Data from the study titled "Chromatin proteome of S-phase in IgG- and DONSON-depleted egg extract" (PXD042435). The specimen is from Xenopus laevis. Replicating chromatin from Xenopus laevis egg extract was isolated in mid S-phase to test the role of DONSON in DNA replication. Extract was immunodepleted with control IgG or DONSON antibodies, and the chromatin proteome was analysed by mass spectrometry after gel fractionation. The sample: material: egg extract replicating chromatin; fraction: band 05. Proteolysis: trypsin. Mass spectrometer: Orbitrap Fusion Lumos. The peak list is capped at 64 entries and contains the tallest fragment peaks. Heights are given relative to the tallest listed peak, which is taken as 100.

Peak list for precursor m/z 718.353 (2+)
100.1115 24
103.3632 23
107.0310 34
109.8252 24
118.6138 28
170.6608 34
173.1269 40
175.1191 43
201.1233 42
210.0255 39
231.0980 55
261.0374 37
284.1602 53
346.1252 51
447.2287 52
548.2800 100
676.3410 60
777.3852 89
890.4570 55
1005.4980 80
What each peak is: 548.28 is y5; 777.39 is y7; 1005.50 is y9; 676.34 is y6; 231.10 is int TE; 284.16 is b3-H2O; 447.23 is y4; 346.13 is int TED; 175.12 is y1; 201.12 is b2; 173.13 is a2
Proposed peptides:
1. LSTEDLTQTSNAR [99%]
Mods: none
Elemental formula: C57H98N18O25
Calculated mass: 1434.6951 Da
Share of listed intensity explained: 69%
Precursor neutral mass: 1434.691 Da
Order not fixed by the main ion series: L1-S2, T3-E4, D5-L6, S10-A12